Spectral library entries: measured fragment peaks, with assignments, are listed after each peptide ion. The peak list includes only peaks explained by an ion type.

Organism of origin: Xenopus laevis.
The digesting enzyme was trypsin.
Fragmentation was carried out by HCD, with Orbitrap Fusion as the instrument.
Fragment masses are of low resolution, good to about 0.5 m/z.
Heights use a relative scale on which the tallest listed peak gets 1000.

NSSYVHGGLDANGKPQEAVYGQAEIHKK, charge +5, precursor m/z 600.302
129.04, 1000 y1-H2O+ | 136.08, 959 immonium Y | 147.08, 321 y1+ | 275.21, 212 y2+ |
363.36, 183 y6++ | 412.25, 276 y3+ | 455.88, 264 y8++ | 525.37, 389 y4+ |
537.38, 331 y9++ | 654.28, 282 y5+ | 725.41, 523 y6+ | 799.54, 518 y14++ |
893.50, 174 y8-NH3+ | 910.53, 536 y8+ | 911.53, 214 y8+ iso1 | 1044.37, 94 b20++ |
1073.53, 365 y9+ | 1074.66, 175 y9+ iso1 | 1083.51, 87 b11-H2O+ | 1155.70, 127 y22++ |
1372.69, 53 y12+
Confidence: very high

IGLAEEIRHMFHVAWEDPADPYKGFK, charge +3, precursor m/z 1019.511
129.04, 377 y1-H2O+ | 136.14, 198 immonium Y | 159.18, 127 immonium W | 294.15, 149 y2+ |
351.22, 258 y3+ | 510.18, 259 b9++ | 575.70, 158 b10++ | 649.70, 131 b11++ |
717.64, 507 b12++ | 739.31, 929 y6+ | 767.53, 785 b13++ | 803.10, 888 b14++ |
882.59, 186 b8+ | 925.39, 437 y8+ | 960.76, 437 b16++ | 1022.50, 651 y9+ |
1023.44, 417 y9+ iso1 | 1102.00, 330 b19++ | 1159.77, 1000 b20++ | 1297.60, 285 b11+ |
1352.14, 188 y22++
Confidence: very high